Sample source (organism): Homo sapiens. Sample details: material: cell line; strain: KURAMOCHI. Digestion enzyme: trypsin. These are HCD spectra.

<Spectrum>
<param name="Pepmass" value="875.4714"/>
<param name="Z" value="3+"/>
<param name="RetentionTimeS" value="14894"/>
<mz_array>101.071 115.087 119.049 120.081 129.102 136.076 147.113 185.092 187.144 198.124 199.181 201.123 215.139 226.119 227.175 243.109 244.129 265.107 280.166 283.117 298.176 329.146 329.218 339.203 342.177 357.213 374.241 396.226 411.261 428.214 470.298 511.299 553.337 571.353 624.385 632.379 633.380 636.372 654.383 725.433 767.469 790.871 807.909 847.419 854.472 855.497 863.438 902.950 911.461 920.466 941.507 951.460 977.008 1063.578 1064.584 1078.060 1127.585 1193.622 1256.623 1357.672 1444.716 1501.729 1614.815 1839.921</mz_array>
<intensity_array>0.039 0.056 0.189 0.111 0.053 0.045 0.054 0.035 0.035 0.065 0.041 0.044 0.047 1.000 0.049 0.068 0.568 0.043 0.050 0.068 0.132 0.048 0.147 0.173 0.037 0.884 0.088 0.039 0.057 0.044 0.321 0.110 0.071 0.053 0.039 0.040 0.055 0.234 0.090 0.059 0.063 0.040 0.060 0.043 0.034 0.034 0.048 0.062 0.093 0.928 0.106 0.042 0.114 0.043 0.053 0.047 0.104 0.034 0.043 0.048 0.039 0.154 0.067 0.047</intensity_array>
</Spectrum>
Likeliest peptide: [+43.0058]-SLLLTTIPQIGSTEWSETLHNLK (0.99)
Modified residues: carbamylation on the N-terminus; Monoisotopic mass: 2623.3857 Da; Bond coverage: 18 of 22; Source protein: S-methyl-5'-thioadenosine phosphorylase (MTAP, Q13126); Organism: Homo sapiens; Order taken from the database: S1-L2, P8-Q9, N21-L22
Assigned peaks:
147.113	y1
374.241	y3
511.299	y4
624.385	y5
725.433	y6
854.472	y7
941.507	y8
1127.585	y9
1256.623	y10
1357.672	y11
1444.716	y12
1501.729	y13
1614.815	y14
807.909	y14(2+)
1839.921	y16
920.466	y16(2+)
977.008	y17(2+)
1078.060	y19(2+)
244.129	b2
357.213	b3
470.298	b4
129.102	y1-18
911.461	y16-18(2+)
226.119	b2-18
339.203	b3-18
553.337	b5-18
654.383	b6-18
767.469	b7-18
329.218	a3
187.144	int LT-28
199.181	int LL-28
215.139	int LT
227.175	int LL
396.226	int PQIG
101.071	Imm-Q